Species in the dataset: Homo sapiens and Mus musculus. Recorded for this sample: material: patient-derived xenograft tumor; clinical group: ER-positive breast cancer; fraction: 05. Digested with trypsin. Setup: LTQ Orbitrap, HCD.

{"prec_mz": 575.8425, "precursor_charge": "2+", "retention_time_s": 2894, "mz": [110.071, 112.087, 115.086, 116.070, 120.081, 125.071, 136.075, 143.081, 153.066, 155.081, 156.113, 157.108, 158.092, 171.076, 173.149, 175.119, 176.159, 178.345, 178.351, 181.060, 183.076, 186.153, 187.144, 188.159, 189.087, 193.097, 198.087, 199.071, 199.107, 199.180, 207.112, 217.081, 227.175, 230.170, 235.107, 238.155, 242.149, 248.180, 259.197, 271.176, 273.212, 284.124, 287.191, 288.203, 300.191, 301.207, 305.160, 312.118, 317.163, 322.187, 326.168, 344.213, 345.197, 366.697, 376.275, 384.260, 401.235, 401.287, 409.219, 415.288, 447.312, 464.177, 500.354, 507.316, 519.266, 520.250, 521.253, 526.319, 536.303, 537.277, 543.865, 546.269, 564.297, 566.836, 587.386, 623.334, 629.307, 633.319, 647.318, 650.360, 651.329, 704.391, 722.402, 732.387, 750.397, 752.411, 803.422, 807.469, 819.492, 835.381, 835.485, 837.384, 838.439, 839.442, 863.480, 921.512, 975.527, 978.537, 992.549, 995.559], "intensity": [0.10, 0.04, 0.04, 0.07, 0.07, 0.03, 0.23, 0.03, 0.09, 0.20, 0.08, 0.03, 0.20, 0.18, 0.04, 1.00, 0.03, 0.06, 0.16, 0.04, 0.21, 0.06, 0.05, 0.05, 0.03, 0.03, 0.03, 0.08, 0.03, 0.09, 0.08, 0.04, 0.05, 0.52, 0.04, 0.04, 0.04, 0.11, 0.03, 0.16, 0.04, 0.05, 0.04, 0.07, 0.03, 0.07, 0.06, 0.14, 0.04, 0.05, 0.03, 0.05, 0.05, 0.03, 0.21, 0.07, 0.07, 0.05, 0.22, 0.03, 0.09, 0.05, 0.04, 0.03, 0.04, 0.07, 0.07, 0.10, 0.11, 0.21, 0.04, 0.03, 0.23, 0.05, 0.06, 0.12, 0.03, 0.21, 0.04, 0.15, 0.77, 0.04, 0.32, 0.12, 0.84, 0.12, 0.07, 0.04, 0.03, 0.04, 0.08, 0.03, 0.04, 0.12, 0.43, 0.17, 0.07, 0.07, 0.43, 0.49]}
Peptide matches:
#1 (tmt)-GGGYSVLIR [very high, 99%]
Molecular formula: C49[13C]4H88N13[15N]O14
Precursor error: -0.4 ppm
Intensity explained: 50%
Bonds covered: 8 of 8
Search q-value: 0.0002
Measured neutral mass: 1149.670 Da
Residues whose order the peaks leave open: none
Labelled peaks: R-NH3 immonium = 112.087, Y immonium = 136.075, y1-H2O = 157.108, y1-NH3 = 158.092, y1 = 175.119, intact tag = 230.170, a1 = 259.197, y2-NH3 = 271.176, b1 = 287.191, y2 = 288.203, SVL internal = 300.191, b2 = 344.213, y3-NH3 = 384.260, b3 = 401.235, y3 = 401.287, y4 = 500.354, a4 = 536.303, b4 = 564.297, precursor-H2O++ = 566.836, y5 = 587.386, a5 = 623.334, b5-H2O = 633.319, b5 = 651.329, a6 = 722.402, b6-H2O = 732.387, b6 = 750.397, y7 = 807.469, a7 = 835.485, b7 = 863.480